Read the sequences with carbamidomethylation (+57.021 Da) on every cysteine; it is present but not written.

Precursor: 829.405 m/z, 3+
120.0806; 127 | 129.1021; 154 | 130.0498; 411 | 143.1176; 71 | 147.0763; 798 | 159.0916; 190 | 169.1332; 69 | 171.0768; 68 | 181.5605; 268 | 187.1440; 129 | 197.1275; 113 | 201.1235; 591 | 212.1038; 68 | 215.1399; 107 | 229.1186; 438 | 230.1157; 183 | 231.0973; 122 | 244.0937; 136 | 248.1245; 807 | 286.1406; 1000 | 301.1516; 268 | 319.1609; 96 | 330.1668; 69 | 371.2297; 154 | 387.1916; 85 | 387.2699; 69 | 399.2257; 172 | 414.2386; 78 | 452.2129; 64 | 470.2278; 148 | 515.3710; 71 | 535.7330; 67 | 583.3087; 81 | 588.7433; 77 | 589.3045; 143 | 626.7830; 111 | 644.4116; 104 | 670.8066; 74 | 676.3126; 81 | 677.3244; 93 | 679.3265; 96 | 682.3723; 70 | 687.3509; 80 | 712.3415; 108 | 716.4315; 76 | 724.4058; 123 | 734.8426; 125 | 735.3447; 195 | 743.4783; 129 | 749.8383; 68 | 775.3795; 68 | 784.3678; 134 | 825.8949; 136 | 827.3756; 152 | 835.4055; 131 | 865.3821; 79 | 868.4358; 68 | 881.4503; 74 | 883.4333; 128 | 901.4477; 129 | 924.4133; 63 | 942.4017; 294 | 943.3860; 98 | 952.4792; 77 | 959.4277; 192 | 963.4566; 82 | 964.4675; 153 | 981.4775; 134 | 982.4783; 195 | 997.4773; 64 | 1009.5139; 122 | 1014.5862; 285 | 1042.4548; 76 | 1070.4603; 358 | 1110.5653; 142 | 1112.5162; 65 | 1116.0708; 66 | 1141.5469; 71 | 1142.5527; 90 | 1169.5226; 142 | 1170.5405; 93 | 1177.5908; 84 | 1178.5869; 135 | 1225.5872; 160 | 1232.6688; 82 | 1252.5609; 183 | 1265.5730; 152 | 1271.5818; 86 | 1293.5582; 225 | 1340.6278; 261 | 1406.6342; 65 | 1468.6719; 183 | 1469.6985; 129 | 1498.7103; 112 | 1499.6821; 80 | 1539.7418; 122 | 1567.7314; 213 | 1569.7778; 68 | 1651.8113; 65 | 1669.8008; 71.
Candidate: DLGLPNRDQTDDQVTIDSALATQ
Probability: 99%
PTMs: none; Elemental formula: C102H168N30O42; Source protein: Isocitrate dehydrogenase [NADP], mitochondrial (IDH2, P48735); Position in protein: 83-105; Protein's organism: Homo sapiens; Precursor neutral mass: 2485.193 Da; Specificity: one end was not made by the enzyme; Residues whose order the peaks leave open: D1-L2, P5-D8, T15-L20
Annotation: 130.0498 -> y_1-NH3 | 147.0763 -> y_1 | 187.1440 -> internal TI-CO | 197.1275 -> internal TI-H2O | 201.1235 -> a_2 | 212.1038 -> internal PN | 215.1399 -> internal TI | 229.1186 -> b_2 | 230.1157 -> y_2-H2O | 231.0973 -> y_2-NH3 | 244.0937 -> internal DQ | 248.1245 -> y_2 | 286.1406 -> b_3 | 301.1516 -> y_3-H2O | 319.1609 -> y_3 | 330.1668 -> internal TID | 371.2297 -> a_4 | 387.1916 -> internal IDSA | 399.2257 -> b_4 | 414.2386 -> y_4-H2O | 670.8066 -> b_12++ | 712.3415 -> internal PNRDQT | 734.8426 -> b_13++ | 735.3447 -> b_13++ 13C | 775.3795 -> b_14-H2O++ | 784.3678 -> b_14++ | 825.8949 -> b_15-H2O++ | 881.4503 -> b_8 | 901.4477 -> y_9-H2O | 1009.5139 -> b_9 | 1110.5653 -> b_10 | 1177.5908 -> y_22-NH3++ | 1225.5872 -> b_11 | 1340.6278 -> b_12 | 1468.6719 -> b_13 | 1539.7418 -> a_14 | 1567.7314 -> b_14

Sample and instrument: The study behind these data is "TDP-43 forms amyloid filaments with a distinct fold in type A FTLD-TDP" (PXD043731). Taxonomy: Homo sapiens. Sarkosyl-insoluble, pronase-treated TDP-43 filaments dissolved in HFIP, reduced, alkylated, chymotrypsin-digested, STAGE-tip fractionated; nanoLC C18 (HSS T3) on Orbitrap Eclipse, DDA HCD MS2. Peptides were produced with chymotrypsin as the protease. Mass spectrometer Orbitrap Eclipse, fragmentation HCD.